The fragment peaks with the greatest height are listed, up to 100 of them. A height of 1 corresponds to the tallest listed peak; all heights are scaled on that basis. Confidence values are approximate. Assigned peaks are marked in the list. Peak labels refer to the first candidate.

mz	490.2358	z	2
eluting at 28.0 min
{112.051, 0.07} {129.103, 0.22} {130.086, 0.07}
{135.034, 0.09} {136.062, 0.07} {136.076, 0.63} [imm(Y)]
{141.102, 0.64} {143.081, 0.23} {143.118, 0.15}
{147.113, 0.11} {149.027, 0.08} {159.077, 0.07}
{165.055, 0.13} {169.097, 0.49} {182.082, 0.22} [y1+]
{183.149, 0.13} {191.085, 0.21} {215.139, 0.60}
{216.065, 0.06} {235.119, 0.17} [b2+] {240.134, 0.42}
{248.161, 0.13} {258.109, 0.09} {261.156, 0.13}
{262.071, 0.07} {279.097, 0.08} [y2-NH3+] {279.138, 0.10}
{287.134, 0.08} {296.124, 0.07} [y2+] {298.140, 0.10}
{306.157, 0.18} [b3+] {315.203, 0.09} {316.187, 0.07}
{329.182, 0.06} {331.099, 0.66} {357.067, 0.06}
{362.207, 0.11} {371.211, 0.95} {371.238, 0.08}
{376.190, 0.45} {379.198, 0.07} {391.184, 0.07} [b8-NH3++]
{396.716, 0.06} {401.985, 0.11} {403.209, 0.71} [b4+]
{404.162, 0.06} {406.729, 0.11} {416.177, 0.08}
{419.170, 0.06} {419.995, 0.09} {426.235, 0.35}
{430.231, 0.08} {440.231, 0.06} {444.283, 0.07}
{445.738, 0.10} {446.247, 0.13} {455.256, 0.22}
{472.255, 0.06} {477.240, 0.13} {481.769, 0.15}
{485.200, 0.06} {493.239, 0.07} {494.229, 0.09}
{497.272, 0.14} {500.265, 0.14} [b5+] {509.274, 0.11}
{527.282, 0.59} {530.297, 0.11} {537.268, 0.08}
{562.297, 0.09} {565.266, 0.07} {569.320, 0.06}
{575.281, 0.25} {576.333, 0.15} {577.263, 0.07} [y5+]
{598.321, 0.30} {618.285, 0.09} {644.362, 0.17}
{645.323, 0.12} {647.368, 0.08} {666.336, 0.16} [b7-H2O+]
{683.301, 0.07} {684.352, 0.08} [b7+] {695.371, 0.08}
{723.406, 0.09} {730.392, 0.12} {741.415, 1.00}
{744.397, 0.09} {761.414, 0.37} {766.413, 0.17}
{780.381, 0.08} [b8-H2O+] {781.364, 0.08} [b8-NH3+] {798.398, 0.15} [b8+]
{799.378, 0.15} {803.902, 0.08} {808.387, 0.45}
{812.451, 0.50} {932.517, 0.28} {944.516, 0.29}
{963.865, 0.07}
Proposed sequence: HPAPPPSNY [99%]
PTMs: none | Calculated monoisotopic mass: 978.4559 Da | Explained intensity: 16% | Protein: Exosome complex exonuclease RRP44 (DIS3, Q9Y2L1) | Protein's organism: Homo sapiens | Observed mass: 978.457 Da | Order not shown by the fragments: H1-P2, P6-S7

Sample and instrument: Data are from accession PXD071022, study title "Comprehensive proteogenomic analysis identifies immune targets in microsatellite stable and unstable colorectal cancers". The sample analysed here came from Homo sapiens. Conditions of this sample: material: primary tumor tissue (sigmoid colon); clinical group: colon adenocarcinoma; extract: HLA class I peptides (W6/32 immunoprecipitation). No protease was added before measurement. Analysis was carried out on Orbitrap Ascend.